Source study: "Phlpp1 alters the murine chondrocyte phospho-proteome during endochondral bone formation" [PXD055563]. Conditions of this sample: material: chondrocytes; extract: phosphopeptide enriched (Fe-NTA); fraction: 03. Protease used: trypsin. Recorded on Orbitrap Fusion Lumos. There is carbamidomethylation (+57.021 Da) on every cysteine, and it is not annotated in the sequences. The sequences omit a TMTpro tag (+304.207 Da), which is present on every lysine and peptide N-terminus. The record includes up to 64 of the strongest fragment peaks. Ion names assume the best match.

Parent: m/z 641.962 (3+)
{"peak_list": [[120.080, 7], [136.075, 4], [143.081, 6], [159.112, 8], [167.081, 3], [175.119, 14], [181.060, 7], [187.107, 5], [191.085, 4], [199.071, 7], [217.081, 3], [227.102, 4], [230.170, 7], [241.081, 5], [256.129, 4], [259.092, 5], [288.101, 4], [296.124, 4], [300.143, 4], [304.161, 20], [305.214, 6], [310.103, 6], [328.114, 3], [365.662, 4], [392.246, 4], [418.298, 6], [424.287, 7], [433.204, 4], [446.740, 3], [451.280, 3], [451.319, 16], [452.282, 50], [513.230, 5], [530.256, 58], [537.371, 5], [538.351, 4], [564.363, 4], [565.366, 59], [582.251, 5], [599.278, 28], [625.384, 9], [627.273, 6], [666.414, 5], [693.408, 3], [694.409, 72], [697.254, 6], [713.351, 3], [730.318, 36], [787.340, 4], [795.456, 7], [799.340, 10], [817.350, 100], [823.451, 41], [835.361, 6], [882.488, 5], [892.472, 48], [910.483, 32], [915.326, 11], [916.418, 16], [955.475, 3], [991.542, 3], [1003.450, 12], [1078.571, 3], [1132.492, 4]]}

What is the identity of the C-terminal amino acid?
It is arginine (R).

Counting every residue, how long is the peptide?
It has 13 residues.

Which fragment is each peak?
120.08 is immonium F | 159.11 is SV-CO internal | 175.12 is y1 | 187.11 is SV internal | 199.07 is ES-H2O internal | 217.08 is ES internal | 227.10 is PE internal | 241.08 is EE-H2O internal | 259.09 is EE internal | 300.14 is y5-H3PO4 2+ | 304.16 is y2 | 305.21 is tag ion | 365.66 is y6-H3PO4 2+ | 424.29 is a1 | 433.20 is y3 | 452.28 is b1 | 513.23 is y4-NH3 | 530.26 is y4 | 537.37 is a2 | 565.37 is b2 | 599.28 is y5-H3PO4 | 666.41 is a3 | 694.41 is b3 | 697.25 is y5 | 730.32 is y6-H3PO4 | 795.46 is a4 | 817.35 is y7-H3PO4 | 823.45 is b4 | 882.49 is a5 | 892.47 is b5-H2O | 910.48 is b5 | 915.33 is y7 | 916.42 is y8-H3PO4 | 991.54 is b6-H2O | 1003.45 is y9-H3PO4 | 1078.57 is b7-H2O | 1132.49 is y10-H3PO4

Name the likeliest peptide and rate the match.
1) FLEESVSMS(ph)PEER - 99%

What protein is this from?
Ubiquitin carboxyl-terminal hydrolase isozyme L3 (Uchl3, Q9JKB1), residues 122 to 134 (not unique: other genes encoding it, 1).

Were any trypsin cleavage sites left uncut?
There are none.

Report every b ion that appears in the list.
b1, b2, b3, b4 and b5.

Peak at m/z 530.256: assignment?
m/z 530.256, ion y4, the last 4 residues (PEER), charge 1+.